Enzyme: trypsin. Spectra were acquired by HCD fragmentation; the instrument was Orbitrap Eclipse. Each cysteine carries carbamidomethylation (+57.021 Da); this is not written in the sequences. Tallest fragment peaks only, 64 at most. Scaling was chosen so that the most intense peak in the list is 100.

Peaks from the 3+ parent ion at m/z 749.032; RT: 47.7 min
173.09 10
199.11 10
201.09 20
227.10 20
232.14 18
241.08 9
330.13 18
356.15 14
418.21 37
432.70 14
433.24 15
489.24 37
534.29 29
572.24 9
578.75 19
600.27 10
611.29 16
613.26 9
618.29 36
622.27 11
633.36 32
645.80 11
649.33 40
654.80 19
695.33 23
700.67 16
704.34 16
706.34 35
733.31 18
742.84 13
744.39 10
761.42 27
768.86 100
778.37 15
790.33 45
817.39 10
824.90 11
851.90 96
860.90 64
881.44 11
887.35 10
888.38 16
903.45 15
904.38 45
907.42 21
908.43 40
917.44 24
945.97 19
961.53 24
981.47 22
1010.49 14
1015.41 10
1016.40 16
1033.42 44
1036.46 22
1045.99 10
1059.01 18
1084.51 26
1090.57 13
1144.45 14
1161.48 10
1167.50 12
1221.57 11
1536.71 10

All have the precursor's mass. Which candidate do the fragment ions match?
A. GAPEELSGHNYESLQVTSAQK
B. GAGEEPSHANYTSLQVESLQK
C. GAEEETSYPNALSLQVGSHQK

GAPEELSGHNYESLQVTSAQK, labeled A. Per candidate, the matched b and y ions number 12 for A, 1 for B and 1 for C.

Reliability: near certain, 99%
Interpreted peaks: 433.24 y(4), 534.29 y(5), 633.36 y(6), 706.34 y(19)^3, 742.84 b(14)^2, 744.39 y(7)-17, 761.42 y(7), 824.90 y(15)^2, 881.44 y(16)^2, 945.97 y(17)^2, 961.53 y(9), 1010.49 y(18)^2, 1059.01 y(19)^2, 1090.57 y(10)
Another precursor seems to contribute: FPDREENPVHSVEPSIQENGDEAGEGR, 4+, precursor 749.34. Ions: 232.14 y(2), 418.21 y(4), 489.24 y(5), 618.29 y(6), 733.31 y(7), 790.33 y(8), 888.38 b(7), 904.38 y(9), 1033.42 y(10), 1084.51 b(9), 1161.48 y(11), 1221.57 b(10), 1536.71 b(13)